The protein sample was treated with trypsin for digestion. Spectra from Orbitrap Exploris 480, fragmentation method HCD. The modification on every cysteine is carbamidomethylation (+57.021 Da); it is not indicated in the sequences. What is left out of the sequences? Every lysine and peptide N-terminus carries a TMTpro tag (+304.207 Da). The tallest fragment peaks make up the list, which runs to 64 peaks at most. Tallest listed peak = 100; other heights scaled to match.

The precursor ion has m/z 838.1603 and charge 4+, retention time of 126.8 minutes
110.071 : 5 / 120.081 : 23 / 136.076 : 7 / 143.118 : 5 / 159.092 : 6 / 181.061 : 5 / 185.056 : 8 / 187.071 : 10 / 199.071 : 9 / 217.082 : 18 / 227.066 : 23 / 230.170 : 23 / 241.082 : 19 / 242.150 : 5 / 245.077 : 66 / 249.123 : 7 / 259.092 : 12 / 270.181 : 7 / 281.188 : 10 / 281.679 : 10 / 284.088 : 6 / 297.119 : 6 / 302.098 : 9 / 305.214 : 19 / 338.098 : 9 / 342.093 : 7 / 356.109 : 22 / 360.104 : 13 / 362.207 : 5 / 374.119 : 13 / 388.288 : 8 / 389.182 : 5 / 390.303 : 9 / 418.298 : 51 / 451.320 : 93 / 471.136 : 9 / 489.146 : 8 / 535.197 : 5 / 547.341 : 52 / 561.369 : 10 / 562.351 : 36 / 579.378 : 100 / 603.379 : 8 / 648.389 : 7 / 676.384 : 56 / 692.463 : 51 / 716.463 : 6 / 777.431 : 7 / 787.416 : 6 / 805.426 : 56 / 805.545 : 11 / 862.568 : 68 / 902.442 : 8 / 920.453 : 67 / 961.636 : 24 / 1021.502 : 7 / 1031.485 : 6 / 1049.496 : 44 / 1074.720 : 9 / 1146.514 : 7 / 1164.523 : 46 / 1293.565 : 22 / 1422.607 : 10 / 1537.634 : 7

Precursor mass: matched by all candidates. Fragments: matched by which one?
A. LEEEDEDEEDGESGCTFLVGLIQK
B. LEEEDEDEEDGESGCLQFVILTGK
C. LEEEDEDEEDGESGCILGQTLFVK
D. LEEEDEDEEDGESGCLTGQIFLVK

A fits best.

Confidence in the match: very strong
Fragment assignments:
m/z 120.081: Imm-F
m/z 187.071: internal GE
m/z 199.071: internal ES-H2O
m/z 217.082: internal ES
m/z 227.066: internal ED-H2O
m/z 241.082: internal EE-H2O
m/z 242.150: internal IQ
m/z 245.077: internal ED
m/z 249.123: internal TF
m/z 259.092: internal EE
m/z 270.181: internal LVG
m/z 281.679: y2-NH3++
m/z 284.088: internal EDG-H2O
m/z 302.098: internal EDG
m/z 305.214: whole tag
m/z 342.093: internal DED-H2O
m/z 356.109: internal EED-H2O
m/z 360.104: internal DED
m/z 362.207: internal TFL
m/z 374.119: internal EED
m/z 390.303: a1
m/z 418.298: b1
m/z 451.320: y1
m/z 489.146: internal EDED
m/z 547.341: b2
m/z 561.369: y2-H2O
m/z 562.351: y2-NH3
m/z 579.378: y2
m/z 648.389: a3
m/z 676.384: b3
m/z 692.463: y3
m/z 777.431: a4
m/z 787.416: b4-H2O
m/z 805.426: b4
m/z 805.545: y4
m/z 862.568: y5
m/z 902.442: b5-H2O
m/z 920.453: b5
m/z 961.636: y6
m/z 1021.502: a6
m/z 1031.485: b6-H2O
m/z 1049.496: b6
m/z 1074.720: y7
m/z 1146.514: b7-H2O
m/z 1164.523: b7
m/z 1293.565: b8
m/z 1422.607: b9
m/z 1537.634: b10